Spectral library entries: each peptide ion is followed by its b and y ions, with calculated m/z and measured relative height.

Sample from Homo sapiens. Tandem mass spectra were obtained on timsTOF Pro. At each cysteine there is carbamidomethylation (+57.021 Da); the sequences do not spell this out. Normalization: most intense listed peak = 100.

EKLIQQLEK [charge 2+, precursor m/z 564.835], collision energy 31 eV
258.145, 23% b2
276.155, 26% y2
371.229, 27% b3
612.372, 11% b5
645.357, 4% y5
740.430, 27% b6
758.441, 29% y6
853.514, 20% b7
871.525, 100% y7
982.557, 22% b8
999.620, 11% y8

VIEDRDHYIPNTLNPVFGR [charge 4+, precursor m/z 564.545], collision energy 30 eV
379.209, 30% y3
433.212, 50% b7²⁺
478.277, 7% y4
514.743, 44% b8²⁺
571.285, 100% b9²⁺
575.330, 78% y5
613.330, 17% b5
676.833, 32% b11²⁺
689.373, 70% y6
727.357, 27% b12²⁺
728.357, 7% b6
802.457, 24% y7
865.416, 24% b7
1028.480, 36% b8
1114.600, 22% y10
1141.564, 29% b9

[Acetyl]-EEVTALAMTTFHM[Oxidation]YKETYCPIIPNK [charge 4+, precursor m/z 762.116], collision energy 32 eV
572.256, 100% b5
763.390, 71% y12²⁺
842.373, 55% b14²⁺
906.421, 29% b15²⁺
1323.642, 55% y22²⁺
1373.641, 12% b12

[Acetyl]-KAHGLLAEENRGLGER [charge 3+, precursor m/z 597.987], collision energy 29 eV
242.150, 52% b2
379.209, 89% b3
401.220, 37% y7²⁺
474.267, 37% y4
496.264, 54% b9²⁺
553.285, 41% b10²⁺
622.323, 42% y11²⁺
631.336, 85% b11²⁺
707.376, 75% y13²⁺
744.900, 65% b14²⁺
775.905, 42% y14²⁺
801.433, 100% y7
991.521, 42% b9
1105.564, 37% b10

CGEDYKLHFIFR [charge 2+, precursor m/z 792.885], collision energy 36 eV
322.187, 74% y2
347.102, 27% b3
435.271, 43% y3
462.129, 81% b4
582.340, 100% y4
625.192, 23% b5
719.399, 73% y5
753.287, 21% b6
832.483, 37% y6
866.371, 27% b7
960.578, 10% y7
1003.430, 11% b8
1123.641, 22% y8
1150.499, 11% b9
1238.668, 26% y9
1263.583, 12% b10

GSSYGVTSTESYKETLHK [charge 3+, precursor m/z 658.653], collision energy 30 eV
661.833, 62% y11²⁺
712.357, 100% y12²⁺
755.441, 34% y6
761.891, 85% y13²⁺
790.402, 27% y14²⁺
871.933, 58% y15²⁺
915.449, 52% y16²⁺
1005.536, 62% y8

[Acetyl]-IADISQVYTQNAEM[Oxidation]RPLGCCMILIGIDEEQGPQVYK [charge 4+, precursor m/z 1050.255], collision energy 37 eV
310.176, 57% y2
409.245, 36% y3
596.778, 80% y10²⁺
634.356, 29% y5
681.830, 100% y12²⁺
691.377, 83% y6
738.372, 87% y13²⁺
794.914, 53% y14²⁺
948.479, 35% y8
1192.548, 48% y10
1305.632, 55% y11
1362.654, 31% y12